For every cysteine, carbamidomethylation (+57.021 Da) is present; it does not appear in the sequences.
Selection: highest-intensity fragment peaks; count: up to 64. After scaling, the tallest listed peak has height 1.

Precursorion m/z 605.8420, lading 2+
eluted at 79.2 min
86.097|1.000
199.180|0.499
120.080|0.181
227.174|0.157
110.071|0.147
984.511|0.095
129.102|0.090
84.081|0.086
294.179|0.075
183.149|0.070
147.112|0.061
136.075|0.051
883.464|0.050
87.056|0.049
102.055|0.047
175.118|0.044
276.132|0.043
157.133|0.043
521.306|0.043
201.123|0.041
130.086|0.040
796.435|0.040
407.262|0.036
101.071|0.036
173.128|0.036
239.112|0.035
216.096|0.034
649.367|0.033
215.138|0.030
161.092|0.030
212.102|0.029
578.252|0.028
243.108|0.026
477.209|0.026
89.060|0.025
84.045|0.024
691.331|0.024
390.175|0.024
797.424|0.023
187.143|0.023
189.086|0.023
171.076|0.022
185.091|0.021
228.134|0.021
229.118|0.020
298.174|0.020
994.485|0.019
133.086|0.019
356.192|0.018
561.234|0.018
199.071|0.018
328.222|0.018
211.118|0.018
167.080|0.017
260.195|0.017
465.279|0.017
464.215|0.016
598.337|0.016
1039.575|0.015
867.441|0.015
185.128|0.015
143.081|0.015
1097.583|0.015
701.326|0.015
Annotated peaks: L/I immonium = 86.097, a2 = 199.180, F immonium = 120.080, b2 = 227.174, y8 = 984.511, y1-H2O = 129.102, K-NH3 immonium = 84.081, y2 = 294.179, y1 = 147.112, y7 = 883.464, N immonium = 87.056, internal FQ = 276.132, y4 = 521.306, y1-NH3 = 130.086, y6 = 796.435, y3 = 407.262, Q immonium = 101.071, y5 = 649.367, internal LT = 215.138, internal TS-CO = 161.092, internal QN = 243.108, internal SFQN = 477.209, Q-NH3 immonium = 84.045, internal FQN = 390.175, internal LT-CO = 187.143, internal TS = 189.086, internal TS-H2O = 171.076, internal NI = 228.134, internal QNI = 356.192, b3 = 328.222, internal TSFQ = 464.215, y9 = 1097.583
Sequence: LLTSFQNIFK
Estimated confidence: firm
PTMs: none | Chemical formula: C58H91N13O15 | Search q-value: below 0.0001 | Precursor neutral mass: 1209.669 Da

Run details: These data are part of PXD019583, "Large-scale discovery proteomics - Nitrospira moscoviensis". organism=Nitrospira moscoviensis. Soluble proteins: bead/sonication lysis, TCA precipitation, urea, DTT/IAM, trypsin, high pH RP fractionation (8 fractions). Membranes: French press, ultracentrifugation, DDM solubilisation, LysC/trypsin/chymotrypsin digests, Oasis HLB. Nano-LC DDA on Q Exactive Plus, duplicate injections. Sample details: run type: fraction series; strain: M-1; genome: NZ_CP011801.1; material: cells; medium: NOB mineral salts medium with nitrite; setting: membrane bioreactor, steady state; extract: soluble protein fraction, high pH reversed-phase fractionated; fraction: high pH fraction 8. Proteolytic enzyme: trypsin.